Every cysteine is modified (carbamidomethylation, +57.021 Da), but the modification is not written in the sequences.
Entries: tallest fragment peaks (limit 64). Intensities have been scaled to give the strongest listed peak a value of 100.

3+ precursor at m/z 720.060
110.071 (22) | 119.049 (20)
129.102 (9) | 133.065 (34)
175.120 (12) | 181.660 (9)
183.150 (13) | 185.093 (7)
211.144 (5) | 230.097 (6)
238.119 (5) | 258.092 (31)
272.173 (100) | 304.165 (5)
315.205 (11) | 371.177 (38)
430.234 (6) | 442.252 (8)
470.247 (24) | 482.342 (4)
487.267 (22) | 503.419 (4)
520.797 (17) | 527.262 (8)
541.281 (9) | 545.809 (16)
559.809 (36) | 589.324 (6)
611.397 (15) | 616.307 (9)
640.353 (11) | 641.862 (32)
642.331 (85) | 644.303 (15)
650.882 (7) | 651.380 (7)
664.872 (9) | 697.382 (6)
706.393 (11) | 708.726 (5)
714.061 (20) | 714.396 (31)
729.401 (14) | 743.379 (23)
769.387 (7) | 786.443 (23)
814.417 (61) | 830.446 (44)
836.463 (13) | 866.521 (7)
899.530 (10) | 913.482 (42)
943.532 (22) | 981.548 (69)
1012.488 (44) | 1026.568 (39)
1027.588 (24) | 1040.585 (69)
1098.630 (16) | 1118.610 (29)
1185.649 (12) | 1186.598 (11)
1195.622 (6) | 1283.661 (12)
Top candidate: RIVLEPSADHPITIEPTNR (prob. 0.99)
Molecular formula: C94H156N28O30; Intensity explained: 38%; Bond coverage: 11 of 18; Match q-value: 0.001; From protein: Conserved protein (Rv0140, P96817); Protein positions: 4-22; Stretches of unproven order: R1-L4, P6-A8, P16-N18
Matched peaks:
- y1, 175.120
- y4, 487.267
- y5, 616.307
- y6, 729.401
- y7, 830.446
- y8, 943.532
- y9, 1040.585
- y9^2, 520.797
- y10^2, 589.324
- b4, 482.342
- b5, 611.397
- b8, 866.521
- b9, 981.548
- b10, 1118.610
- b10^2, 559.809
- b12^2, 664.872
- b15^2, 836.463
- y4-NH3, 470.247
- b13-H2O^2, 706.393
- precursor-H2O^3, 714.061
- precursor-NH3^3, 714.396
- int PITIEP, 651.380
- imm H, 110.071

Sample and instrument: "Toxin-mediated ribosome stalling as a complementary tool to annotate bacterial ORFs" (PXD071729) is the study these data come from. Sample: Mycobacterium tuberculosis H37Rv. Digestion protease: trypsin. The instrument was Orbitrap Eclipse.